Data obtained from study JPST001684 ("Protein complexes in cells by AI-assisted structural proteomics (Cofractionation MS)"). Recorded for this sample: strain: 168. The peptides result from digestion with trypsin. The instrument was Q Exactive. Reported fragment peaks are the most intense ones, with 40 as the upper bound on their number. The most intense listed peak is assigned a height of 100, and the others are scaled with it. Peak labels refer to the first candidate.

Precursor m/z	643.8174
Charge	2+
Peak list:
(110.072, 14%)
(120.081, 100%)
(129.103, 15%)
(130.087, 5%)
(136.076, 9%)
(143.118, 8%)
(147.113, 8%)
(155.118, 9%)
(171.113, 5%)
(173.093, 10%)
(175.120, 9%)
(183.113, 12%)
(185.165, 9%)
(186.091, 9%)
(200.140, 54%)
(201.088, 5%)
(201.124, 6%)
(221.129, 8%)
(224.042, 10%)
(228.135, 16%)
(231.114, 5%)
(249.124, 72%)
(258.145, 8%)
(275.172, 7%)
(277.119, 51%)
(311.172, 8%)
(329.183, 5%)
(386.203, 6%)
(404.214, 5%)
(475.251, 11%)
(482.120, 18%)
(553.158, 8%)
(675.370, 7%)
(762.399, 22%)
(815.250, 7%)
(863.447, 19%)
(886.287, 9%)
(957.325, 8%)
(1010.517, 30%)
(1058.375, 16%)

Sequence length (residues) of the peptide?
11 residues.

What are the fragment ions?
{"y1": 147.113, "y2": 275.172, "y3": 404.214, "y4": 475.251, "y6": 675.370, "y7": 762.399, "y8": 863.447, "y9": 1010.517, "b2": 277.119, "y1-H2O": 129.103, "y1-NH3": 130.087, "y2-NH3": 258.145, "y3-H2O": 386.203, "y6-H2O^2+": 329.183, "a2": 249.124, "int AE-CO": 173.093, "int SL-H2O": 183.113, "int AE": 201.088, "int SL": 201.124, "imm(F)": 120.081}

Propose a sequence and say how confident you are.
FEFTSSLAEQK
Reliability: 0.99

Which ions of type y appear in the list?
y1, y2, y3, y4, y6, y7, y8 and y9.